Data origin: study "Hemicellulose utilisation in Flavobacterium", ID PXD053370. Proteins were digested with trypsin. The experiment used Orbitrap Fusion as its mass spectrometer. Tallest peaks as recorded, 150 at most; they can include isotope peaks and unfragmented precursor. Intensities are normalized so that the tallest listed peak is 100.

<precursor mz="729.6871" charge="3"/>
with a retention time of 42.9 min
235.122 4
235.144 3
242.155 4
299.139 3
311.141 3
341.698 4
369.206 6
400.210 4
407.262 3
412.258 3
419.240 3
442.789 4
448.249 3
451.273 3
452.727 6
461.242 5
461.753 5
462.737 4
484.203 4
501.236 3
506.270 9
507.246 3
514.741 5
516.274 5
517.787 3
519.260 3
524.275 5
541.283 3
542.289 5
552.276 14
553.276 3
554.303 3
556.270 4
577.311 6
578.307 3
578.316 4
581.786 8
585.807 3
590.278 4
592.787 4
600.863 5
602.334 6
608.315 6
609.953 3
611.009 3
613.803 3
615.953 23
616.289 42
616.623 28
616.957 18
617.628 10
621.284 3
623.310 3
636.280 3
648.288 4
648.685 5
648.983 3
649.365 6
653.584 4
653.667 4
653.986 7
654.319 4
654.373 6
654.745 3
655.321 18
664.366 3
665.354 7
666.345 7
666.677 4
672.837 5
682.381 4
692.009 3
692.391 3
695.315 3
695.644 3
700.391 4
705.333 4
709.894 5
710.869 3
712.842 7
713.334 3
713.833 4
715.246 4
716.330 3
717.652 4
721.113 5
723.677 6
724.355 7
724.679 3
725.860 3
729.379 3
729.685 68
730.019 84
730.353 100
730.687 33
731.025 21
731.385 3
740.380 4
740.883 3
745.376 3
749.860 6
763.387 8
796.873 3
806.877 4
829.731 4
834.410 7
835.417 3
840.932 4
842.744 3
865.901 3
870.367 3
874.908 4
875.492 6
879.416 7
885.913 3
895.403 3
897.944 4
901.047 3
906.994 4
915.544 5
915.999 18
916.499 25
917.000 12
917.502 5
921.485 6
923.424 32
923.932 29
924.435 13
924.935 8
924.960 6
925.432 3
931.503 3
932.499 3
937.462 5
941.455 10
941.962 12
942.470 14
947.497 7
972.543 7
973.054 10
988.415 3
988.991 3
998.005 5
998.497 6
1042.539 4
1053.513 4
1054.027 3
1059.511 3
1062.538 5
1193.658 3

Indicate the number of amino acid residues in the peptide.
It has 18 residues.

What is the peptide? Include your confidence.
DLLPHIDKDDFDWASLMR (0.99)

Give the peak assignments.
419.240 = y(3) | 506.270 = y(4) | 524.275 = b(9)^2+ | 577.311 = y(5) | 578.316 = y(5) iso1 | 581.786 = b(10)^2+ | 615.953 = y(15)^3+ | 616.289 = y(15)^3+ iso1 | 616.623 = y(15)^3+ iso2 | 616.957 = y(15)^3+ iso3 | 655.321 = b(11)^2+ | 712.842 = b(12)^2+ | 723.677 = parent-H2O^3+ | 729.685 = parent^3+ | 730.019 = parent^3+ iso1 | 730.353 = parent^3+ iso2 | 730.687 = parent^3+ iso3 | 745.376 = y(6)-H2O | 763.387 = y(6) | 796.873 = b(13)-H2O^2+ | 865.901 = y(14)-H2O^2+ | 874.908 = y(14)^2+ | 923.424 = y(15)^2+ | 923.932 = y(15)^2+ iso1 | 924.435 = y(15)^2+ iso2 | 924.935 = y(15)^2+ iso3 | 932.499 = b(8) | 941.455 = b(16)^2+ | 941.962 = b(16)^2+ iso1 | 942.470 = b(16)^2+ iso2